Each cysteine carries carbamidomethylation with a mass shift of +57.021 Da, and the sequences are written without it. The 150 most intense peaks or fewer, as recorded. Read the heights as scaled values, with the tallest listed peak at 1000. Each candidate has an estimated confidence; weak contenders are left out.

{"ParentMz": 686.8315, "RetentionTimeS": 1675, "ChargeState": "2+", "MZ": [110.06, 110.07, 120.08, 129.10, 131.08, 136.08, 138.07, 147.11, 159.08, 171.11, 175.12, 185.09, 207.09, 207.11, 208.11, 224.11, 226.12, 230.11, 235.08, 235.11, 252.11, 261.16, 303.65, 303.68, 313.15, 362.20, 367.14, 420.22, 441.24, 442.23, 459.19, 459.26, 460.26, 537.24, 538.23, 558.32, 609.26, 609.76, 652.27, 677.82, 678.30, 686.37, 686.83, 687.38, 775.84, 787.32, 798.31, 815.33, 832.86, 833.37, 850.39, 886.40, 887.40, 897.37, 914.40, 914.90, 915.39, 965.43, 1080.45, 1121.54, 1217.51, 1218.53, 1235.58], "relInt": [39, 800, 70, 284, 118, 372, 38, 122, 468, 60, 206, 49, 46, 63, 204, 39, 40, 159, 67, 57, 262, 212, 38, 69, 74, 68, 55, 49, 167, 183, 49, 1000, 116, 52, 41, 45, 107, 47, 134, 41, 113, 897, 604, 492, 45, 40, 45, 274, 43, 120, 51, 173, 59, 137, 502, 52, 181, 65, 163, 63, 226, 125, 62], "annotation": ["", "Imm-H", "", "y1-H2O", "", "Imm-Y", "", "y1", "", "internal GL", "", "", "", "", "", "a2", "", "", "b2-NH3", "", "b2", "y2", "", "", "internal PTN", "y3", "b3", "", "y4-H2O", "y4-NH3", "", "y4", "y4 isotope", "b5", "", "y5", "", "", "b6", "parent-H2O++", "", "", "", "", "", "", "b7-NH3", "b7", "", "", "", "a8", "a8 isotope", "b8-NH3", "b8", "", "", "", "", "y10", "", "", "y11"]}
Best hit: HNDGLDYVPTNK
Conf.: 99%
Molecular formula: C59H89N17O21 | Calculated mass: 1371.6419 Da | Precursor mass error: +4.8 ppm | Cleavages seen: 10 of 11 | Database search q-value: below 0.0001

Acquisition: Organism: Burkholderia sp. H5.7(2011). Sample details: strain: SRS-46; genome: SAMN08567954; material: cells; treatment: uranyl nitrate; dose: 1000 µM uranium; time: 1 day; medium: 4 M medium with 0.04% yeast extract. Proteolysis: trypsin. Acquisition was done on Q Exactive.